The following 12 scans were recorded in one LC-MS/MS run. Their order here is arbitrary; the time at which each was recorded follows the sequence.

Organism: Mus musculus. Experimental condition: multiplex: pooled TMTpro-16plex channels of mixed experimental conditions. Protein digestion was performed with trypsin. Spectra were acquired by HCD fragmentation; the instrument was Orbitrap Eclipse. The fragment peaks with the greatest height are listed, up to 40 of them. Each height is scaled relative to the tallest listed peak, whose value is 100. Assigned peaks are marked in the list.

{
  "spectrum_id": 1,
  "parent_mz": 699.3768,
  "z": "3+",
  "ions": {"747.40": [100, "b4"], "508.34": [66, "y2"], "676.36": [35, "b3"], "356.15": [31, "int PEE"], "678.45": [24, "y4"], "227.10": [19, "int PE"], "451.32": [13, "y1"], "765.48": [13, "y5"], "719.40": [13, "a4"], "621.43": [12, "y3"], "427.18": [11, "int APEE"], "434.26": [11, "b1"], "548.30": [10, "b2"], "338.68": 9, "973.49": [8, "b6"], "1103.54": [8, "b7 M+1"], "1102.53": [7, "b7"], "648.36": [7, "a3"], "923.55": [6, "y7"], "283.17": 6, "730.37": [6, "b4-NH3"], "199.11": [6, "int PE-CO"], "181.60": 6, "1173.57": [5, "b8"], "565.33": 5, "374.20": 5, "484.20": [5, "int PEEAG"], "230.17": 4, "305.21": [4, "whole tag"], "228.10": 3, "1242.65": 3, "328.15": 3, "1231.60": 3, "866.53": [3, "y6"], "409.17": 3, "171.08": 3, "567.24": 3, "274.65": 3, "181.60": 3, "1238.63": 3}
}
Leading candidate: [+304.2071]-ENQAPEEAGTSGLGK[+304.2071]
ID confidence: 99%
Recorded at 8.9 min

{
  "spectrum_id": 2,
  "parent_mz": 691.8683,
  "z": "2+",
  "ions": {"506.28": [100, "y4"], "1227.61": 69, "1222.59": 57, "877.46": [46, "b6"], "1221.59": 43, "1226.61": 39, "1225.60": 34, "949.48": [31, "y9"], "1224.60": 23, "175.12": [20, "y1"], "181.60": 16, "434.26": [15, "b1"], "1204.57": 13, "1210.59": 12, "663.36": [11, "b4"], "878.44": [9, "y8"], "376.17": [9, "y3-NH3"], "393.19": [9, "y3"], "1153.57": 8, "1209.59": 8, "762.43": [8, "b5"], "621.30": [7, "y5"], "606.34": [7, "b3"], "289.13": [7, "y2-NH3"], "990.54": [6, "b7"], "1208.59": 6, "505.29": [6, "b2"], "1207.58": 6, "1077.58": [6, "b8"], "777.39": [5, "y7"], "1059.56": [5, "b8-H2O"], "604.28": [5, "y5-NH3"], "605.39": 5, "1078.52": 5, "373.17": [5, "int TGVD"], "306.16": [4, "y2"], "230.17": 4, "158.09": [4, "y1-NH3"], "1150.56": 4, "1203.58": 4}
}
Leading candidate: [+304.2071]-EATGVDISMR
ID confidence: 99%
Recorded at 12.8 min

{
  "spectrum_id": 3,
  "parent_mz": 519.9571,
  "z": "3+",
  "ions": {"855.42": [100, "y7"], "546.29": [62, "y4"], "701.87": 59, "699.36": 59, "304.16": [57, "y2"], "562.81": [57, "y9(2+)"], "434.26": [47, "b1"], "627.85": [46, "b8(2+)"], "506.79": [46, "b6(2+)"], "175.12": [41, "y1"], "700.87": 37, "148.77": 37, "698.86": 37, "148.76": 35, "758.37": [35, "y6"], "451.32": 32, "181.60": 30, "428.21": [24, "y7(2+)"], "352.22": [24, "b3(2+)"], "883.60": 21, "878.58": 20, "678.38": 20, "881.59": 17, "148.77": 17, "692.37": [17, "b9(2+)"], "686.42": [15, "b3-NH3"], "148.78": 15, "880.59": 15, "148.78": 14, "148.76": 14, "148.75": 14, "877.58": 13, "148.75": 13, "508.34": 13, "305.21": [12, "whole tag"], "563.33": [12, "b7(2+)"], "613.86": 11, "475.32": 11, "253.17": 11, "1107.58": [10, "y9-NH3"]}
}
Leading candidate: [+304.2071]-ELRPPDLEER
ID confidence: 99%
Recorded at 13.0 min

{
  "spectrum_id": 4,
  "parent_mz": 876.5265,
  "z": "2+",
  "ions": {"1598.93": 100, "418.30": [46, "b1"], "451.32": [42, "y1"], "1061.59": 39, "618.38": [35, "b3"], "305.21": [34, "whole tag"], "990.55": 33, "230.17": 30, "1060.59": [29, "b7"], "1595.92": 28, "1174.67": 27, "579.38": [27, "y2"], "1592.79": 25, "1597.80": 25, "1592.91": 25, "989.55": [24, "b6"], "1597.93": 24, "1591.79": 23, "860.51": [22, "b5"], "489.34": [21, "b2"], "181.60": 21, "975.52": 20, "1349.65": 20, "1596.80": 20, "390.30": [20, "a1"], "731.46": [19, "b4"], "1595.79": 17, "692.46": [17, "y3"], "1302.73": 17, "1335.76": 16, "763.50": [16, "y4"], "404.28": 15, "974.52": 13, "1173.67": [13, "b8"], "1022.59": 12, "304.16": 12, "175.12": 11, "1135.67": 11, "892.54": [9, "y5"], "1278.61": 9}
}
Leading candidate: [+304.2071]-LAELEEALQK[+304.2071]
ID confidence: 99%
Recorded at 60.5 min

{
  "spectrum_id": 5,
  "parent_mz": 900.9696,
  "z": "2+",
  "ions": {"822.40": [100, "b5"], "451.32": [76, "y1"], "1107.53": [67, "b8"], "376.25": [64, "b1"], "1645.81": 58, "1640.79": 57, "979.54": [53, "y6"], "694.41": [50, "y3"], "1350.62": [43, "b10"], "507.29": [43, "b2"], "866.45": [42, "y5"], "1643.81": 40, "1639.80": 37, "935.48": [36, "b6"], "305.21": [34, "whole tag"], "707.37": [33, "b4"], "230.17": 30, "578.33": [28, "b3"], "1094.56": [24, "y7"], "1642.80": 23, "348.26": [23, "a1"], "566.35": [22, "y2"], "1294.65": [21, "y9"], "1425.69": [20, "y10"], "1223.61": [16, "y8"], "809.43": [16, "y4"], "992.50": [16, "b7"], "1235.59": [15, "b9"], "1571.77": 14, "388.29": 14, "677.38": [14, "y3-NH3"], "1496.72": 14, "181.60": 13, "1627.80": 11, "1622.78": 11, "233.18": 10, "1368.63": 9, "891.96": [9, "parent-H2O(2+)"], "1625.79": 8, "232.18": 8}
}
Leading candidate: [+304.2071]-AMAEDLGDQDK[+304.2071]
ID confidence: 99%
Recorded at 13.9 min

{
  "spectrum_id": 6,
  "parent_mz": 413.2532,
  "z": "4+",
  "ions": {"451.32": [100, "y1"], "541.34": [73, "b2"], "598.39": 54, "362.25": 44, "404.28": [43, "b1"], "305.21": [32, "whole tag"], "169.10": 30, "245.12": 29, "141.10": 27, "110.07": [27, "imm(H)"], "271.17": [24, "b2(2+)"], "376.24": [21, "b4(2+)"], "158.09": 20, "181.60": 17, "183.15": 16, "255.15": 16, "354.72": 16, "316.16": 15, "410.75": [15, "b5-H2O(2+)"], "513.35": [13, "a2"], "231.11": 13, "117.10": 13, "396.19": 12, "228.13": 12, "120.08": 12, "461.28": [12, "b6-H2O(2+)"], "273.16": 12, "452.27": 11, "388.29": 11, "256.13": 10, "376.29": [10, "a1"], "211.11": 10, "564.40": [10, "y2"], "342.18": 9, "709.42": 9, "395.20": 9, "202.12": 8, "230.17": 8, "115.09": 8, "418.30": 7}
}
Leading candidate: [+304.2071]-VHPISTM[+15.9949]IK[+304.2071]
ID confidence: 98%
Recorded at 20.6 min

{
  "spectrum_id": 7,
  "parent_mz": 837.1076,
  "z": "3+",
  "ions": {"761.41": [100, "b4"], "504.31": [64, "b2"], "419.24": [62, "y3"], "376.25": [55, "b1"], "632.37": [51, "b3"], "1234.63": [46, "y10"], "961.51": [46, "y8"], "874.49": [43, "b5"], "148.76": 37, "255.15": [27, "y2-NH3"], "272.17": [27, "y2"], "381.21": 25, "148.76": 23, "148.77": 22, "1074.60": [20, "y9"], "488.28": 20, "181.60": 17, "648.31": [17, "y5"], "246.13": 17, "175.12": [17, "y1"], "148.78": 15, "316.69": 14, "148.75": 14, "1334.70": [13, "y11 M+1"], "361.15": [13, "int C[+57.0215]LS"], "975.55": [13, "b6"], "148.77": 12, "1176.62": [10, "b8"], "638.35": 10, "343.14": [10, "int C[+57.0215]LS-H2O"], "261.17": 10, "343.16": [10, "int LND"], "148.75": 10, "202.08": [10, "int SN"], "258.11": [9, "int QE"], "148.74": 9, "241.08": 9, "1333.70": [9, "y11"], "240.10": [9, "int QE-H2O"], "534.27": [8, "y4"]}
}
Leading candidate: [+304.2071]-AQQELTSNVC[+57.0215]LSILNDFPR
ID confidence: 99%
Recorded at 71.5 min

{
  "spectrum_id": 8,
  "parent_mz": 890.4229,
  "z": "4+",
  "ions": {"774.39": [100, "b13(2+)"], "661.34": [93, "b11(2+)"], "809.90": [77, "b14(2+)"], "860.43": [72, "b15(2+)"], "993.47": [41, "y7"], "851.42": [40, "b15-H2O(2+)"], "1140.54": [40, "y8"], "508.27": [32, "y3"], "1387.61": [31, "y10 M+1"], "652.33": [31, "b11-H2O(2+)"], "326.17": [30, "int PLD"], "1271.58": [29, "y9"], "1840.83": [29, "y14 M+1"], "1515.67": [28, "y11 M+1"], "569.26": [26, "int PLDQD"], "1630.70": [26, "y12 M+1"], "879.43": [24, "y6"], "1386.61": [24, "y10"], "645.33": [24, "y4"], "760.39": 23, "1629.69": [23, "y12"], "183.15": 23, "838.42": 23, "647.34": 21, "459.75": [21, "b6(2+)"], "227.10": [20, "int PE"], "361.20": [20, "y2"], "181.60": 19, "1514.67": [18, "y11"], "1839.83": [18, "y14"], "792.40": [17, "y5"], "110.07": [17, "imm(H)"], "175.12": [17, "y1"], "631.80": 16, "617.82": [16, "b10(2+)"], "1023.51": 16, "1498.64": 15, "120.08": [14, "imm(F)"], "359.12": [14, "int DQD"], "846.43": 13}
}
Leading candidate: [+304.2071]-SASRPDAGTSSPEATPLDQDMFNSFHFWR
ID confidence: 99%
Recorded at 60.5 min

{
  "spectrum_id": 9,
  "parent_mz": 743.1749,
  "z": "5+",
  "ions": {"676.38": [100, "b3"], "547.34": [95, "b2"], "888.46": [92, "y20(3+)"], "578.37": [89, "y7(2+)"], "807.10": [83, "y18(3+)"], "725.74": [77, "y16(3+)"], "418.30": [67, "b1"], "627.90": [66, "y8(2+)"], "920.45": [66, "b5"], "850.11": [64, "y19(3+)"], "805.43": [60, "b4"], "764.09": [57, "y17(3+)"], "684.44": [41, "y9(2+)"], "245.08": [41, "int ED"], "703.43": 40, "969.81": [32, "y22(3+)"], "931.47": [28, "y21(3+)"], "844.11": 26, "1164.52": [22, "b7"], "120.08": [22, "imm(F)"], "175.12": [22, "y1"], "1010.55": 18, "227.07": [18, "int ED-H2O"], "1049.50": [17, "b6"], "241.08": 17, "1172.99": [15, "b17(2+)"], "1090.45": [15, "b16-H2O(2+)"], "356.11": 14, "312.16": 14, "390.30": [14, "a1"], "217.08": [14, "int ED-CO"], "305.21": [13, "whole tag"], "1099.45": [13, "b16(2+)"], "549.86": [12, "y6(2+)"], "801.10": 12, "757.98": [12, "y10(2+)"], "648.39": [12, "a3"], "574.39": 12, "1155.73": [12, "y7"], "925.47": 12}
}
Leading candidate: [+304.2071]-LEEEDEDEEDGERGC[+57.0215]TFLVGLIQK[+304.2071]HR
ID confidence: 99%
Recorded at 46.5 min

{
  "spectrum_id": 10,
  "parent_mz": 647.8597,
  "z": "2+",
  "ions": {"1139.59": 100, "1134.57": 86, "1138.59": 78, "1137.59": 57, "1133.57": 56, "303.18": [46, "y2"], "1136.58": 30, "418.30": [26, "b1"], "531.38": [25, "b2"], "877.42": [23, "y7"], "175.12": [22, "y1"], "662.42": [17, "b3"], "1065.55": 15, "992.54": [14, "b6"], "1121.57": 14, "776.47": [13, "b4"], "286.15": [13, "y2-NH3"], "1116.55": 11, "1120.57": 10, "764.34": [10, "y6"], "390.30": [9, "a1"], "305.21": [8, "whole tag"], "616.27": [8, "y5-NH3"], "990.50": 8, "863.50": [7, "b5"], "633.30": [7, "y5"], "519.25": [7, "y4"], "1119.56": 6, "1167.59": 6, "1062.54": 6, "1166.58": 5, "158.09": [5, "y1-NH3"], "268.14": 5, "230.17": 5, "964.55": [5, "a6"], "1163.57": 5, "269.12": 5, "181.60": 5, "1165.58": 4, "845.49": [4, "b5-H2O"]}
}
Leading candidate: [+304.2071]-LLMNSEQR
ID confidence: 99%
Recorded at 12.9 min

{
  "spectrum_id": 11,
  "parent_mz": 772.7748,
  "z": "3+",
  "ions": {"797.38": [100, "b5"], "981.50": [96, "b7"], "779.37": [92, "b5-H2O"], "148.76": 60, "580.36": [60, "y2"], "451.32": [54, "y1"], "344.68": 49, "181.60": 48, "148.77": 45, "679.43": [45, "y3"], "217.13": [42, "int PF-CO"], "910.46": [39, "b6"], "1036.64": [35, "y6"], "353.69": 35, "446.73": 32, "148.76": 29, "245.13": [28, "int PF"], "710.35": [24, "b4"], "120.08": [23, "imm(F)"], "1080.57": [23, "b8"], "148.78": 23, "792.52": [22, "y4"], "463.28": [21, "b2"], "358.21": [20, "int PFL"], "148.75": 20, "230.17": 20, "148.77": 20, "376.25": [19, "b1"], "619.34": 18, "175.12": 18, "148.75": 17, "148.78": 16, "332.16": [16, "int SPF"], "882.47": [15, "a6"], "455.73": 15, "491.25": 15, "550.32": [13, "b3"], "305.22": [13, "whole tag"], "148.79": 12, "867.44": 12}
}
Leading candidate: [+304.2071]-ASSC[+57.0215]SLAVISPFLVEK[+304.2071]
ID confidence: 99%
Recorded at 70.2 min

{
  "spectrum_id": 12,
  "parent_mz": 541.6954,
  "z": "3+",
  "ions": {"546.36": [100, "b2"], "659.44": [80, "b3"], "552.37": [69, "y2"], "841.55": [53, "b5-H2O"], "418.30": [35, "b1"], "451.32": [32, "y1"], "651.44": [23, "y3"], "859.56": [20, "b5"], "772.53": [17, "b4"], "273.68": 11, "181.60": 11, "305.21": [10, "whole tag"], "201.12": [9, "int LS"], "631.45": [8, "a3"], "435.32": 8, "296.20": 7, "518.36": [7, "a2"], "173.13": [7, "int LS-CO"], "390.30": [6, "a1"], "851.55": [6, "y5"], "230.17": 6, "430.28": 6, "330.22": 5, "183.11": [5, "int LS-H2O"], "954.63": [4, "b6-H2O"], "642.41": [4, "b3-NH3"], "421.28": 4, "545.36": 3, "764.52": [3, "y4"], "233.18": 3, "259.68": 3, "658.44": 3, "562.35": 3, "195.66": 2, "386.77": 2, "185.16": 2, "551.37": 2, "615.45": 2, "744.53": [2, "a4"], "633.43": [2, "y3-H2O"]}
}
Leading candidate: [+304.2071]-LQLLSLVTK[+304.2071]
ID confidence: 99%
Recorded at 75.8 min